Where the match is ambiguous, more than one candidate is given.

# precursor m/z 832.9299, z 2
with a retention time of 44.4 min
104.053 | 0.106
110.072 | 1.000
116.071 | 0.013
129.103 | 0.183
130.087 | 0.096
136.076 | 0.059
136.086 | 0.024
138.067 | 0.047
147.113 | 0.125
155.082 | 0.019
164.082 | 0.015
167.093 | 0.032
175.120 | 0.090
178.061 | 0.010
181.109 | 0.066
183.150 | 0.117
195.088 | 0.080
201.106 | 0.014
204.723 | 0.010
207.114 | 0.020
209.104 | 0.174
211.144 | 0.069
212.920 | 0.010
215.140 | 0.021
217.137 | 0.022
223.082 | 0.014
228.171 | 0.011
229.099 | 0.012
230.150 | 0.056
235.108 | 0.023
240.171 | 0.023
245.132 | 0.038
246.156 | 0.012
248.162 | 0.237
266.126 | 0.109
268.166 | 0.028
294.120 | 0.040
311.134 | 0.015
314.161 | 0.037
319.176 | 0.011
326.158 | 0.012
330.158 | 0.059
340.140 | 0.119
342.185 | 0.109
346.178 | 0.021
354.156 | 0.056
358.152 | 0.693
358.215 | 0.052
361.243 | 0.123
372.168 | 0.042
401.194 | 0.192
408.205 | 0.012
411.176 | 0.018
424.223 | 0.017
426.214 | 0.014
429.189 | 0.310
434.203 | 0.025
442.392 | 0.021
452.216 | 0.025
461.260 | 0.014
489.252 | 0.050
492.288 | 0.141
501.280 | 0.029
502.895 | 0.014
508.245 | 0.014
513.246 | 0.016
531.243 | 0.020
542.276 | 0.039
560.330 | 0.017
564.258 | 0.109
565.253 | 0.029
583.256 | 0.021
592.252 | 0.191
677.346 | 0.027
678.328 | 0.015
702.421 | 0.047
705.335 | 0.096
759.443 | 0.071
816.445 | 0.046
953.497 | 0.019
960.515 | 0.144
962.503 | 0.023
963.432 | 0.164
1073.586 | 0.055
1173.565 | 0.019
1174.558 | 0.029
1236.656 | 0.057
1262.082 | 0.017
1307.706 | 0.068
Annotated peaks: y1 at 147.113; y2 at 248.162; y3 at 361.243; y4 at 492.288; y6 at 702.421; y7 at 759.443; y9 at 960.515; y10 at 1073.586; y11 at 1236.656; y12 at 1307.706; b3 at 358.152; b4 at 429.189; b5 at 592.252; b6 at 705.335; b9 at 963.432; b11 at 1173.565; y1-H2O at 129.103; y1-NH3 at 130.087; y2-H2O at 230.150; b3-H2O at 340.140; b4-H2O at 411.176; a3 at 330.158; a4 at 401.194; a5 at 564.258; int GP at 155.082; int GH-CO at 167.093; int HA-CO at 181.109; int PI-CO at 183.150; int GH at 195.088; int AY-CO at 207.114; int HA at 209.104; int PI at 211.144; int LT at 215.140; int IM-CO at 217.137; int AY at 235.108; int IM at 245.132; int GHA at 266.126; int GPI at 268.166; int PIM at 342.185; int MLT at 346.178; int IML at 358.215; int HAY at 372.168; imm(M) at 104.053; imm(H) at 110.072; imm(Y) at 136.076
Possible sequences:
1. YGHAYISNGPIMLTK (confident, 99%)
PTMs: none
Formula: C76H117N19O21S
Matched intensity: 84%
Bond coverage: 10 of 14
Measured neutral mass: 1663.845 Da
Order not fixed by the main ion series: Y1-H3, S7-N8, P10-I11

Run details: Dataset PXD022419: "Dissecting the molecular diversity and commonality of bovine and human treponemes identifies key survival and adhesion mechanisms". Sample conditions: material: cell pellet. The peptides come from proteins digested with trypsin. MS/MS acquired on Q Exactive.